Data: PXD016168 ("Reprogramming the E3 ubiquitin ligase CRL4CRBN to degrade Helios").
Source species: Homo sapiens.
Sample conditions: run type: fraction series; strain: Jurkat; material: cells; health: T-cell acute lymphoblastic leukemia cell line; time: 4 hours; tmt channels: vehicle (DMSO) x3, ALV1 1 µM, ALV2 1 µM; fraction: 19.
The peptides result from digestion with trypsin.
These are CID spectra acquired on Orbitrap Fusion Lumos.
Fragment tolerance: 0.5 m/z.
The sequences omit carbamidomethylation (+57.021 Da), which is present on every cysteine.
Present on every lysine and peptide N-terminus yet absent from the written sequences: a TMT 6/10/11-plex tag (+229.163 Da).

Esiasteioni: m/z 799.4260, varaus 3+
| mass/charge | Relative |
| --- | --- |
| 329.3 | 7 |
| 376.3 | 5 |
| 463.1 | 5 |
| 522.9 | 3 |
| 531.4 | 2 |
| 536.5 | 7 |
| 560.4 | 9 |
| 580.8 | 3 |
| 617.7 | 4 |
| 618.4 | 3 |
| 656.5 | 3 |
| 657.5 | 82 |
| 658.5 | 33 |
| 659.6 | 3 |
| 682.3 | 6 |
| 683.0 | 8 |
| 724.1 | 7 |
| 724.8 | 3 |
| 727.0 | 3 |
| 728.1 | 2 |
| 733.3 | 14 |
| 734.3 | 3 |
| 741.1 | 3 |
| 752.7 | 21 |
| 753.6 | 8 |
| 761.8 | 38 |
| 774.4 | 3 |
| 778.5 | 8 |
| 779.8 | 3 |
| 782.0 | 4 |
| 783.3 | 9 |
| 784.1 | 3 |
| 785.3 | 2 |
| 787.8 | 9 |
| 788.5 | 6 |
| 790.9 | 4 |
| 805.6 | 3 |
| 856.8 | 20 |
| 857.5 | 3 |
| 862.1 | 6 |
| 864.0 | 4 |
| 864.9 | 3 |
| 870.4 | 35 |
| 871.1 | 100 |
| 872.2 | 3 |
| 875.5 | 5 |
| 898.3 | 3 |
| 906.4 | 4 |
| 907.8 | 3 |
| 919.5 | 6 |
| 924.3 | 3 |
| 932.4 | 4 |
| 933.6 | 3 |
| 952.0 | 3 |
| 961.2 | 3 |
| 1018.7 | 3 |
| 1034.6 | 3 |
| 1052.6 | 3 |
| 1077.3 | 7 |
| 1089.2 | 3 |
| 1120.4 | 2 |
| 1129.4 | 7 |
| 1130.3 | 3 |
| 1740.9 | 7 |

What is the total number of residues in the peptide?
17 residues in total.

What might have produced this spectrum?
EDLLSHFYETGAFPPSK [0.98]

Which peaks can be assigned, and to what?
mz,ion
329.3,y4++
376.3,y1
536.5,b7++
560.4,y3
657.5,y4
658.5,y4 isotope
733.3,b10++
752.7,b11-H2O++
761.8,b11++
787.8,b12-H2O++ or b5
805.6,y12++
857.5,y6-H2O
870.4,b13++
875.5,y6
932.4,y7
933.6,y7 isotope

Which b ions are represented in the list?
b7, b10, b11 and b13.